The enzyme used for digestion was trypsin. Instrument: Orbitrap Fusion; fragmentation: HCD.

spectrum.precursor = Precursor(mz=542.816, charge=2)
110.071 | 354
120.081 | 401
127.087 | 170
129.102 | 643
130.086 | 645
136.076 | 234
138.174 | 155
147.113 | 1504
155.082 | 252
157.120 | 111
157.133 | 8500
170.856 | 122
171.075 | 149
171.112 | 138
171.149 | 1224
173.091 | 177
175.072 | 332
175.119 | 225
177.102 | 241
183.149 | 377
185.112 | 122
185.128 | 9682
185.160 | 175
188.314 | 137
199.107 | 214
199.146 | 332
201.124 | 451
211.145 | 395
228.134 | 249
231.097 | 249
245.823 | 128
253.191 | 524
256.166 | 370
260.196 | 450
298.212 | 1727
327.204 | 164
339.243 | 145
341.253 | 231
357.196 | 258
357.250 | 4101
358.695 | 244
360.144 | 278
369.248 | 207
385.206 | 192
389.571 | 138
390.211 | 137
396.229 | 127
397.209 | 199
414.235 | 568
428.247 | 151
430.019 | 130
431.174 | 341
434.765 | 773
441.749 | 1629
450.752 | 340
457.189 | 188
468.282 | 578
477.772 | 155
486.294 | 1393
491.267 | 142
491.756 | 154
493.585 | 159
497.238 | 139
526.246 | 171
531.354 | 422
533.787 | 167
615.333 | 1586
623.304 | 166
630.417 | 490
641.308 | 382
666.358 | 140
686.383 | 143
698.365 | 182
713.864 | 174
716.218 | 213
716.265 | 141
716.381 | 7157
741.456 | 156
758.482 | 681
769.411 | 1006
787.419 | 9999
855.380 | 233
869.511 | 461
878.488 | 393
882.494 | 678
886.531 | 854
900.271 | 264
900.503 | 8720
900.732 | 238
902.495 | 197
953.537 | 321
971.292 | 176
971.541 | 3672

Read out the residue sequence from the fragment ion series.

Charge 2+ and m/z 542.816 put the neutral mass of the precursor at 1083.617 Da.

y series | from C-terminus | start H2O + H+ (19.018):
y1 147.113: +128.095 = K
y2 260.196: +113.083 = L/I
y3 357.250: +97.054 = P
y4 486.294: +129.044 = E
y5 615.333: +129.039 = E
y6 716.381: +101.048 = T
y7 787.419: +71.038 = A
y8 900.503: +113.084 = L/I
y9 971.541: +71.038 = A
MH+ exceeds the last y ion by 113.08, corresponding to L/I

b series | from N-terminus | start H+ (1.007):
b2 185.128: +184.121 = possibly A + L/I
b3 298.212: +113.084 = L/I
b4 369.248: +71.036 = A

It matches LALATEEPIK, which is 1083.618 Da by calculation. Telling L from I takes more than these masses.

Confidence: 99%
What each peak is: 129.102 y1-H2O, 130.086 y1-NH3, 147.113 y1, 155.082 internal AT-H2O, 157.133 a2, 173.091 internal AT, 183.149 internal PI-CO, 185.128 b2, 211.145 internal PI, 231.097 internal TE, 256.166 internal ALA, 260.196 y2, 298.212 b3, 341.253 a4, 357.250 y3, 358.695 y6^2, 369.248 b4, 385.206 y7-H2O^2, 431.174 internal ATEE, 441.749 y8-H2O^2, 450.752 y8^2, 457.189 internal TEEP, 468.282 y4-H2O, 486.294 y4, 615.333 y5, 698.365 y6-H2O, 716.381 y6, 769.411 y7-H2O, 787.419 y7, 882.494 y8-H2O, 900.503 y8, 953.537 y9-H2O, 971.541 y9
Probably mixed in: VVQQVTGILK, 2+, precursor 542.84. Ions: 199.146 b2, 327.204 b3, 630.417 y6, 758.482 y7, 886.531 y8